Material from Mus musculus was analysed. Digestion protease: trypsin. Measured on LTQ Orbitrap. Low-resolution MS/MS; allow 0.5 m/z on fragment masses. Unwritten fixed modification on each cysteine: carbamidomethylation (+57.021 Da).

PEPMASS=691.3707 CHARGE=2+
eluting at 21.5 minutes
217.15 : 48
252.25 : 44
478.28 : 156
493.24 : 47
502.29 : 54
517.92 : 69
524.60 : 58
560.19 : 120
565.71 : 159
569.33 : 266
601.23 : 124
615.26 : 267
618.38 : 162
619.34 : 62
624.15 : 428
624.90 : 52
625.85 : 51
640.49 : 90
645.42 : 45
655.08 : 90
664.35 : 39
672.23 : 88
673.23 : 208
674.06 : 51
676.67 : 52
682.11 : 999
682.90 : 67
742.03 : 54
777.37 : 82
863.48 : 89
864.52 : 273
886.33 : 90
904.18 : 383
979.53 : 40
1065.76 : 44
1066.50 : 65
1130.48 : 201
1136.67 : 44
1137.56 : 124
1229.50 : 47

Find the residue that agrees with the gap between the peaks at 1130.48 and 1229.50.
The interval measures 99.02 and matches valine (V), residue mass 99.07.

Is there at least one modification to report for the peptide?
Yes (a heavy SILAC label on R8 and a heavy SILAC label on K12).

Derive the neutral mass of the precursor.
The calculation (m/z − 1.00728) × 2 returns 1380.727 Da.

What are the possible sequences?
MIASDSHR[+6.0201]PEVK[+6.0201], 99%

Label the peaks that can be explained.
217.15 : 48 a2
252.25 : 44 y2
478.28 : 156 y4
493.24 : 47 ?
502.29 : 54 ?
517.92 : 69 ?
524.60 : 58 ?
560.19 : 120 y10-H2O^2
565.71 : 159 b10^2
569.33 : 266 y10^2
601.23 : 124 ?
615.26 : 267 b11^2
618.38 : 162 ?
619.34 : 62 ?
624.15 : 428 ?
624.90 : 52 ?
625.85 : 51 ?
640.49 : 90 y5
645.42 : 45 ?
655.08 : 90 ?
664.35 : 39 ?
672.23 : 88 ?
673.23 : 208 ?
674.06 : 51 ?
676.67 : 52 ?
682.11 : 999 p-H2O^2
682.90 : 67 ?
742.03 : 54 b7
777.37 : 82 y6
863.48 : 89 ?
864.52 : 273 y7
886.33 : 90 b8-H2O
904.18 : 383 b8
979.53 : 40 y8
1065.76 : 44 ?
1066.50 : 65 y9
1130.48 : 201 b10
1136.67 : 44 ?
1137.56 : 124 y10
1229.50 : 47 b11

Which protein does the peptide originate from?
Bcl-2-associated transcription factor 1 (Bclaf1, Q8K019), residues 535 to 546.